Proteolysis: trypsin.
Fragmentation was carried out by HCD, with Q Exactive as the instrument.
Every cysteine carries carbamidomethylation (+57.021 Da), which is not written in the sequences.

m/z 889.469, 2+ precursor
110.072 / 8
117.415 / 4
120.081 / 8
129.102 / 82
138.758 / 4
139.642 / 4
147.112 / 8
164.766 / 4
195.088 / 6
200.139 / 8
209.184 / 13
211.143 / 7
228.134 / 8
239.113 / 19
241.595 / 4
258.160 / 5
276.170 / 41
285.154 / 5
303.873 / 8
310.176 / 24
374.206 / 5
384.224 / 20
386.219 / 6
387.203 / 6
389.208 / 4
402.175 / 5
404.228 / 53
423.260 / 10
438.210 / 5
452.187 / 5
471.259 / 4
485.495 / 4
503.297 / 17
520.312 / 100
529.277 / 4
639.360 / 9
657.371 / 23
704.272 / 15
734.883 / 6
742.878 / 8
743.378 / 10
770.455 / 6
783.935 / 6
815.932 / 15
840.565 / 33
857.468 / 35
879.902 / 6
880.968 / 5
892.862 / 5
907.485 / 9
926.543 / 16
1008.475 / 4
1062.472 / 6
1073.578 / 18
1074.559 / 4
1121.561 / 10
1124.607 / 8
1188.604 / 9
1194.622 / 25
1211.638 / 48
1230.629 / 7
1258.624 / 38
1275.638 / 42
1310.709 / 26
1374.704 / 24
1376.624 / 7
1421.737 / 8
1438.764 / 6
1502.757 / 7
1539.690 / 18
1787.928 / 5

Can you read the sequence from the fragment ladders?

The precursor at m/z 889.469, charge 2+, has a neutral mass of 1776.923 Da.

Stepping through the y ions from the C-terminus, beginning from water plus a proton (19.018):
y1 147.112: +128.094 = K
y2 310.176: +163.064 = Y
y3 423.260: +113.084 = L/I
y4 520.312: +97.052 = P
y5 657.371: +137.059 = H
y6 770.455: +113.084 = L/I
y 926.543: +156.088 = a gap (could be R, or G + V, in either order)
y 1073.578: +147.035 = M(+15.99)
y 1188.604: +115.026 = D
y 1275.638: +87.034 = S
y 1374.704: +99.066 = V
y 1502.757: +128.053 = Q
Remaining mass between the last y ion and MH+: 275.17 = a gap (could be F + K, in either order)

b series read N-terminus first; origin at a proton (1.007):
b2 276.170: +275.163 = a gap (could be F + K, in either order)
b3 404.228: +128.058 = Q
b4 503.297: +99.069 = V
b 1008.475: +505.178 = a gap, not read here
b 1121.561: +113.086 = L/I
b 1258.624: +137.063 = H

Combined: {275.163}QVSDM[+15.9949]{156.088}LHPLYK. These steps give only the mass of each gap. Mass does not tell L from I, so L stands for either.

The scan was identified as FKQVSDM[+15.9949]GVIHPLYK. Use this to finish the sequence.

Gap 275.163 -> FK (275.163)
Gap 156.088 -> GV (156.090)
Total: 1776.923 Da calculated, 1776.923 Da from the precursor.

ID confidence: 99%
Assigned peaks:
ion	m/z
y(4)	520.312
y(1)-18	129.102
b(3)	404.228
y(11)-64	1211.638
y(11)	1275.638
b(2)	276.170
b(11)	1258.624
p-64(2+)	857.468
y(12)-64	1310.709
b(11)-64	1194.622
y(2)	310.176
y(12)	1374.704
y(5)	657.371
y(9)	1073.578
b(4)	503.297
y(8)	926.543
y(14)(2+)	815.932
y(3)	423.260
b(10)	1121.561
y(13)-17(2+)	743.378
y(10)	1188.604
y(1)	147.112
imm F	120.081
imm H	110.072
internal QV	228.134
internal QV-28	200.139
y(13)-18(2+)	742.878
y(10)-64	1124.607
y(13)	1502.757
internal PL	211.143
a(11)	1230.629
y(13)-64	1438.764
b(13)(2+)	734.883
y(6)	770.455
b(3)-18	386.219
y(14)-64(2+)	783.935
b(3)-17	387.203
internal PLY	374.206
b(2)-18	258.160
b(9)	1008.475